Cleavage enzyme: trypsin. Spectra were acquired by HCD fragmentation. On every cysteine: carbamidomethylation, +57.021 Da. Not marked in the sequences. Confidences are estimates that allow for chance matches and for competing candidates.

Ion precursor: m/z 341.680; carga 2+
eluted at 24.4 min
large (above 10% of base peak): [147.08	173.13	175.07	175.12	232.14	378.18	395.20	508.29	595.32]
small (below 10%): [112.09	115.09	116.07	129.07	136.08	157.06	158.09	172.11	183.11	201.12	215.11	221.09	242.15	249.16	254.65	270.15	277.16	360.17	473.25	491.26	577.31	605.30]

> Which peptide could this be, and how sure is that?
SSIYGR
Chance of being right: 98%

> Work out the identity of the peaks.
112.09,Imm-R-NH3
136.08,Imm-Y
147.08,a2
157.06,b2-H2O
158.09,y1-NH3
173.13,int. SI-CO
175.07,b2
175.12,y1
183.11,int. SI-H2O
201.12,int. SI
215.11,y2-NH3
221.09,int. YG
232.14,y2
249.16,int. IY-CO
254.65,y4++
270.15,b3-H2O
277.16,int. IY
378.18,y3-NH3
395.20,y3
491.26,y4-NH3
508.29,y4
577.31,y5-H2O
595.32,y5

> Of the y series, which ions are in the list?
y1, y2, y3, y4 and y5.

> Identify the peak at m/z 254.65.
The peak at m/z 254.65 belongs to y4++, i.e. the last 4 residues (IYGR), charge 2+.

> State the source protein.
2-hydroxyacyl-CoA lyase 1 (HACL1, Q9UJ83), residues 157 to 162; the same sequence is also encoded elsewhere (other genes: 1).